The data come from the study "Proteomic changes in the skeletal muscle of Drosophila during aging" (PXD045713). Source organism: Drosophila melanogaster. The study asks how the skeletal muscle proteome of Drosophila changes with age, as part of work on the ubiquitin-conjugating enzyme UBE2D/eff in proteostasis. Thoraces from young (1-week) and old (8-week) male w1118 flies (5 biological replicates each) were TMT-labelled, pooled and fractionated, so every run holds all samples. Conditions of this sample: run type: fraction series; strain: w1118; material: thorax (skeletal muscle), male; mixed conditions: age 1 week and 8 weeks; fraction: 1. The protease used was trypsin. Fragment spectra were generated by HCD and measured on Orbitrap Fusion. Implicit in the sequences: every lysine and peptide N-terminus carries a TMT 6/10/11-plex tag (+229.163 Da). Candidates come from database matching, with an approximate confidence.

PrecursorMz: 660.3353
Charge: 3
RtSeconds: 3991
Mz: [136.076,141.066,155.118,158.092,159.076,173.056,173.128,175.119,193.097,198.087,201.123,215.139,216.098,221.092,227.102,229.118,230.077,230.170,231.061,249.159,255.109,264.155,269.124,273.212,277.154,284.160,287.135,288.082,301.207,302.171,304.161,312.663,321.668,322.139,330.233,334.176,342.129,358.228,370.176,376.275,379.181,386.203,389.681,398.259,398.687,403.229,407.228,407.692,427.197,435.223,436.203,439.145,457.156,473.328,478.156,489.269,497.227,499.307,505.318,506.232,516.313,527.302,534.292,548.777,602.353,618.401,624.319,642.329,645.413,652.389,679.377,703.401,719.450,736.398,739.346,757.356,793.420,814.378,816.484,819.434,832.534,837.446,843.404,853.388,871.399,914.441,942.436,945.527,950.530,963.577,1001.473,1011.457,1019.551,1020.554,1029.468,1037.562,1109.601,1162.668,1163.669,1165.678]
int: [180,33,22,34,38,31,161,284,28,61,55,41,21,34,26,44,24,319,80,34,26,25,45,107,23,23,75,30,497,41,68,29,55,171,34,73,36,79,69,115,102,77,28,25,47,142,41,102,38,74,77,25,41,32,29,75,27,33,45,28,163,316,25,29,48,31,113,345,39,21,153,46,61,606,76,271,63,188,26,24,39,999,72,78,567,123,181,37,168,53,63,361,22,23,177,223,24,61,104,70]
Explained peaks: y7 = 837.446, y6 = 736.398, b7 = 871.399, b1 = 301.207, b9-H2O = 1011.457, b4 = 642.329, tag ion = 230.170, b3 = 527.302, y1 = 175.119, b5 = 757.356, y9 = 1037.562, b6 = 814.378, b8 = 942.436, immonium Y = 136.076, b9 = 1029.468, internal TGY = 322.139, y8 = 950.530, y4 = 516.313, internal SI-CO = 173.128, y5 = 679.377, y3 = 403.229, a8 = 914.441, b4-H2O = 624.319, a1 = 273.212, internal DD = 231.061, b7-H2O = 853.388, y3-NH3 = 386.203, b5-H2O = 739.346, y2-NH3 = 287.135, internal ITGY = 435.223, internal GYI = 334.176, a7 = 843.404, y2 = 304.161, a9 = 1001.473, internal GAS-H2O = 198.087, internal SI = 201.123, internal VE = 229.118, internal PEDD = 457.156, internal SIT = 302.171, internal IT = 215.139, internal AS = 159.076, internal PED = 342.129, internal YI-CO = 249.159, y1-NH3 = 158.092, internal GY = 221.092, internal AS-H2O = 141.066, a3 = 499.307, internal DG = 173.056, internal DDG = 288.082, internal GY-CO = 193.097, internal PE = 227.102, b2 = 398.259, y7-H2O = 819.434, internal DGG = 230.077, internal SIT-H2O = 284.160, internal YI = 277.154, y9-H2O 13C = 1020.554, y9-H2O = 1019.551, internal GAS = 216.098
Best candidate: APEDDGGASITGYIVER, 99%
Chemical formula: C82[13C]4H136N21[15N]O31 | Precursor mass error: -0.3 ppm | Share of listed intensity explained: 81% | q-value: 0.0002 | Order not fixed by the main ion series: none
Another precursor seems to contribute: QMLTLEK (2+, m/z 660.90): y1 = 376.275, b2 = 489.269, y2 = 505.318, b3 = 602.353, y3 = 618.401, b4 = 703.401, y4 = 719.450, b5 = 816.484, y5 = 832.534, b6 = 945.527, y6 = 963.577